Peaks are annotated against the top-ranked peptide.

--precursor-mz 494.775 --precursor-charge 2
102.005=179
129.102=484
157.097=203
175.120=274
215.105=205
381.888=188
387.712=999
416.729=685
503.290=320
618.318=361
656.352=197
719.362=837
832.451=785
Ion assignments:
175.120  y1
503.290  y4
618.318  y5
719.362  y6
832.451  y7
416.729  y7++
157.097  b2
129.102  a2
Interpretation: GVLTDKEAR
Chance of being right: 0.99
Alternatives: none in contention
Mods: none; Elemental formula: C41H73N13O15; Monoisotopic mass: 987.5349 Da; Matched intensity: 69%; Cleavages seen: 5 of 8; Species: Eubacterium maltosivorans; Precursor neutral mass: 987.535 Da; Residues whose order the peaks leave open: G1-V2, K6-A8

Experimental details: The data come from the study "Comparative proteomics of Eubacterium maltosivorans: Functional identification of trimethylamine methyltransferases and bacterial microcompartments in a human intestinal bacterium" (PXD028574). Species: Eubacterium maltosivorans. Eubacterium maltosivorans, a human gut bacterium, was grown on different quaternary amines (carnitine, choline, betaine) and a further condition to identify proteins such as trimethylamine methyltransferases and bacterial microcompartment proteins involved in their degradation. Each condition was done in two biological replicates and analysed by shotgun proteomics. Sample details: material: cells; medium: basal medium with 2.5 g/L peptone and 2.5 g/L yeast extract; time: late exponential phase. Digested with trypsin. The instrument in this experiment was Orbitrap Exploris 480; ions were fragmented by HCD.